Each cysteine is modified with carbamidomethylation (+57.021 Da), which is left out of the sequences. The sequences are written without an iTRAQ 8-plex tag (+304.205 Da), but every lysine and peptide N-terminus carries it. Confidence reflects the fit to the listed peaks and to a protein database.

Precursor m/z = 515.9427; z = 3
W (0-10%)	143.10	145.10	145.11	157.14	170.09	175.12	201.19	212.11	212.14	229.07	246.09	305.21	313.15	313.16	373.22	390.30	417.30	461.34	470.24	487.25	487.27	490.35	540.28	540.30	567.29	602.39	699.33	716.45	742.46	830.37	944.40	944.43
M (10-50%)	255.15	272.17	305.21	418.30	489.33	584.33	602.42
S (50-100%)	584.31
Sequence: IAINMDPNTPR
Confidence: 99%
Elemental formula: C59[13C]7H112N19[15N]O20S | Bond coverage: 10 of 10
Annotation: 175.12: y1, 246.09: internal NM, 255.15: y2-NH3, 272.17: y2, 305.21: tag ion, 313.15: internal PNT, 373.22: y3, 390.30: a1, 418.30: b1, 461.34: a2, 470.24: y4-NH3, 487.27: y4, 489.33: b2, 567.29: y5-NH3, 584.31: y5, 602.42: b3, 699.33: y6, 716.45: b4, 830.37: y7, 944.43: y8

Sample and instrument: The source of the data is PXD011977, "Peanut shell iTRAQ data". Species sampled: Arachis hypogaea. Conditions of this sample: run type: fraction series; material: shell; extract: high-pH reversed-phase peptide fraction; itraq channels: mixed treatment conditions. Digestion was done with trypsin. The experiment used TripleTOF 5600 as its mass spectrometer.